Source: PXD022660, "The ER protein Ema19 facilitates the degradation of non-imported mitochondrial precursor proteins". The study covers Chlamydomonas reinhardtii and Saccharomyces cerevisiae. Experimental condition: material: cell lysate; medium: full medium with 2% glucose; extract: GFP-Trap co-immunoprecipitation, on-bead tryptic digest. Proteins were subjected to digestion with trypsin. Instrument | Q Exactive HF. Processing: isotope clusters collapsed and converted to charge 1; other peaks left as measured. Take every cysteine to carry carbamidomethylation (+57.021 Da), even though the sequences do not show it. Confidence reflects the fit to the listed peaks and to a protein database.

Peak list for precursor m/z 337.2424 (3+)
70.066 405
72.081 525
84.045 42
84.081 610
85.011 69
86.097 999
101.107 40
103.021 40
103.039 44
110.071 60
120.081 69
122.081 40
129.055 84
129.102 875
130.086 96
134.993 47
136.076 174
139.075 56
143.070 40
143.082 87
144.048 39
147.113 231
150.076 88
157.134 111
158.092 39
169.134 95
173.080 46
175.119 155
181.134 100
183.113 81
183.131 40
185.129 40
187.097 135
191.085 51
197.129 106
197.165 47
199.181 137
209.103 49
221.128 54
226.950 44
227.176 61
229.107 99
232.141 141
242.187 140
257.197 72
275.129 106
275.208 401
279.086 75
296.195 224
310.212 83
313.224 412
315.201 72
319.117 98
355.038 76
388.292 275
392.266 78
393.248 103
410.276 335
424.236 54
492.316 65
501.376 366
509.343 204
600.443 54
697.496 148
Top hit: KAIPVLIKK
Assignment confidence: 99%
Modified residues: none
Chemical formula: C49H92N12O10
Backbone bonds with an ion: 6 of 8
From protein: ADP-ribosylation factor guanine nucleotide-exchange factor SEC7 (SEC7, P11075)
Location: 844-852
Organism: Saccharomyces cerevisiae
What each peak is: imm(P) (70.066), imm(V) (72.081), imm(K-NH3) (84.081), imm(L/I) (86.097), a1 (101.107), y1-H2O (129.102), y1-NH3 (130.086), y1 (147.113), internal AI-CO (157.134), b2-NH3 (183.113), internal AI (185.129), b4-NH3²⁺ (197.129), internal LI-CO (199.181), internal LI (227.176), internal IK (242.187), y2-H2O (257.197), y2 (275.208), b3-NH3 (296.195), internal IPV (310.212), b3 (313.224), y3 (388.292), b4-H2O (392.266), b4-NH3 (393.248), b4 (410.276), b5-NH3 (492.316), y4 (501.376), b5 (509.343), y5 (600.443), y6 (697.496)